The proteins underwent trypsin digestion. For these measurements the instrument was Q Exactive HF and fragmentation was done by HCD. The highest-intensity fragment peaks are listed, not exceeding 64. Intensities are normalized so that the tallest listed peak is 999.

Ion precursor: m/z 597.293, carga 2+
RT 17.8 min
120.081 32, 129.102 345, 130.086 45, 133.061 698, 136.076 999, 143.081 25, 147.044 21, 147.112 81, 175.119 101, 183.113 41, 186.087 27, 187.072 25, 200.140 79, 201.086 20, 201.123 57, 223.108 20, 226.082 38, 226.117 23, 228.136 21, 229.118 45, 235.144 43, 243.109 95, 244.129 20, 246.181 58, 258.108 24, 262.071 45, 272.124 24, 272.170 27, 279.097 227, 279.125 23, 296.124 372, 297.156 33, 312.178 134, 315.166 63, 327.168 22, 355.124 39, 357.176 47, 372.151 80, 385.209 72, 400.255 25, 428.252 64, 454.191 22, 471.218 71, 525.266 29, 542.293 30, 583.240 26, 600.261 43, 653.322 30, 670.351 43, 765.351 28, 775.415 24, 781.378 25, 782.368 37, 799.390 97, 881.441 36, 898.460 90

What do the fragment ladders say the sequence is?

A neutral mass of 1192.571 Da follows from the precursor at m/z 597.293 with charge 2+.

b ladder, starting at 1.007 for a proton, read from the N-terminus:
b2 200.140: +199.133 = a gap that could be A + K
b3 315.166: +115.026 = D
b4 428.252: +113.086 = L/I
b5 542.293: +114.041 = N
b6 670.351: +128.058 = Q
b7 799.390: +129.039 = E
b8 898.460: +99.070 = V
Delta mass, final b ion to full peptide (MH+ minus water): 277.11 = a gap that could be N + Y

That gives [199.133]DLNQEV[277.11]; these steps do not settle the rest. I and L are not distinguished.

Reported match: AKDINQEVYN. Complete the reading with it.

199.133 = AK (calculated 199.132)
277.11 = YN (calculated 277.106)
Peptide mass: 1192.572 Da (calculated).

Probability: 0.99
Fragment annotation:
y1+	133.061
y2+	296.124
b2+	200.140
b3+	315.166
b4+	428.252
b5+	542.293
b6+	670.351
b7+	799.390
b8+	898.460
y2-NH3+	279.097
b2-NH3+	183.113
b3-H2O+	297.156
b5-NH3+	525.266
b6-NH3+	653.322
b6-NH3++	327.168
b7-H2O+	781.378
b7-NH3+	782.368
b8-NH3+	881.441
a4+	400.255
internal DI-CO	201.123
internal IN	228.136
internal DI	229.118
internal NQ	243.109
internal KD	244.129
internal QE	258.108
internal QEV	357.176
internal NQE	372.151
internal DINQ	471.218
Imm-Y	136.076